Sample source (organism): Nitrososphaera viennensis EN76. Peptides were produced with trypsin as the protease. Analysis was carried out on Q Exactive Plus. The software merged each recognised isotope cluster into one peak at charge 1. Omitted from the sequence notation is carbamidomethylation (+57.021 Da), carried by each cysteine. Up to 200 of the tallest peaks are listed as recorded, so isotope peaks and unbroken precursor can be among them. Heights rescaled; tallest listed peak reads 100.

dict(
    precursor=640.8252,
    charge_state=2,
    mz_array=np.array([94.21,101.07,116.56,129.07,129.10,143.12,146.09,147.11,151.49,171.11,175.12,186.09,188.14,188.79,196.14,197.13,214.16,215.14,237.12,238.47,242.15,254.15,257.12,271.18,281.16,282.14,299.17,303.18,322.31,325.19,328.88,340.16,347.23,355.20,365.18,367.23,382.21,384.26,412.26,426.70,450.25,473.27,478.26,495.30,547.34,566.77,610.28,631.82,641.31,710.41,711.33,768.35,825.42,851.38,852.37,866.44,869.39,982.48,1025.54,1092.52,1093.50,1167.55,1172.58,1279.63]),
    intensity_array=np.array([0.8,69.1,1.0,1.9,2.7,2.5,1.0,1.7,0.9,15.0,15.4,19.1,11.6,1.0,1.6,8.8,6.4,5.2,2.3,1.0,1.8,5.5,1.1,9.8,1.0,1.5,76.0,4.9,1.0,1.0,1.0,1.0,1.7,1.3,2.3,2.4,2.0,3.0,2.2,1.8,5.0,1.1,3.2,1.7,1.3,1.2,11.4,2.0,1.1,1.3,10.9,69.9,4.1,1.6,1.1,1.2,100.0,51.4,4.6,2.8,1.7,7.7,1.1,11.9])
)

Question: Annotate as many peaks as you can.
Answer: y1 +R (175.12) | y2 +Q (303.18) | y3 +F (450.25) | y4 +C (610.28) | y5 +T (711.33) | y6 +G (768.35) | y7 +T (869.39) | y8 +L (982.48) | y10 +GQ (1167.55) | b2 +LG (171.11) | b3 +Q (299.17) | b4 +L (412.26) | y7-H2O (851.38) | y7-NH3 (852.37) | y9-H2O (1092.52) | y9-NH3 (1093.50) | b3-H2O (281.16) | b3-NH3 (282.14) | b5-H2O (495.30) | a2 (143.12) | a3 (271.18) | a4 (384.26) | precursor-H2O 2+ (631.82) | int. GQ (186.09) | int. LT-H2O (197.13) | int. QL-CO (214.16) | int. LT (215.14) | int. QL (242.15) | imm(Q) (101.07)

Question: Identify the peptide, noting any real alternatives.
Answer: LGQLTGTCFQR
Confidence: 99%